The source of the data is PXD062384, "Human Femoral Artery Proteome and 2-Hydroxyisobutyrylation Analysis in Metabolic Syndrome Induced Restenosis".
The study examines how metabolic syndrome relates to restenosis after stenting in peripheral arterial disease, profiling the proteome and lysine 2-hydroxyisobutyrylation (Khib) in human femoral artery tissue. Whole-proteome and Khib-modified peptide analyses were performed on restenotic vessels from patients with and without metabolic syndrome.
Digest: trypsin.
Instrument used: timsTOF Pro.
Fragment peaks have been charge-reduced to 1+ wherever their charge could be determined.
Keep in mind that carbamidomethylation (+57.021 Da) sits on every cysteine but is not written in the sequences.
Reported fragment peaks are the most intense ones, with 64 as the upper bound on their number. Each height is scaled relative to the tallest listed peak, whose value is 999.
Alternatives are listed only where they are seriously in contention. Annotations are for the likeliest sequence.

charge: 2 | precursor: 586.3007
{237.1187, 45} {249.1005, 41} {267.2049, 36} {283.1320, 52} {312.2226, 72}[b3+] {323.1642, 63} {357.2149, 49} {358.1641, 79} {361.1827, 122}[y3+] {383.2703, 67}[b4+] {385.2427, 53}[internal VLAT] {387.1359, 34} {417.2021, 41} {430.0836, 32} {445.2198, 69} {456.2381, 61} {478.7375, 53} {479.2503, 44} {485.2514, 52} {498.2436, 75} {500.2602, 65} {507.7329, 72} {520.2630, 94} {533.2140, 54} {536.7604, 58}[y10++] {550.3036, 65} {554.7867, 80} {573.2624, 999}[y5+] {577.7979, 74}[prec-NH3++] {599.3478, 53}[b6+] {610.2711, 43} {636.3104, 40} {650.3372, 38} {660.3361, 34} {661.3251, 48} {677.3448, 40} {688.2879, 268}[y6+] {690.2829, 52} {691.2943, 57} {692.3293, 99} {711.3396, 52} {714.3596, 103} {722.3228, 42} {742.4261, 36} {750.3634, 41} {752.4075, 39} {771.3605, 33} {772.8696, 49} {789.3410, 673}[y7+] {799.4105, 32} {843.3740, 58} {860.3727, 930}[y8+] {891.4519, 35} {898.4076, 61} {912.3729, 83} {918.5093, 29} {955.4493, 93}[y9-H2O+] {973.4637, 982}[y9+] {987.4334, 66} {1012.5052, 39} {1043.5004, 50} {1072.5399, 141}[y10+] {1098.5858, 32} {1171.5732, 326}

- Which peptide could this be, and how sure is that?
  VVLATDPDADR
Certainty: confident

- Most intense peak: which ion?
  The signal at m/z 573.2624 corresponds to y5+, namely the last 5 residues (PDADR), charge 1+.

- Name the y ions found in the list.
  y3, y5, y6, y7, y8, y9 and y10.

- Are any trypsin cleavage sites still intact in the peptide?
  None were missed.

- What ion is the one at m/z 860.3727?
  mz=860.3727; ion=y8+; description=the last 8 residues (ATDPDADR), charge 1+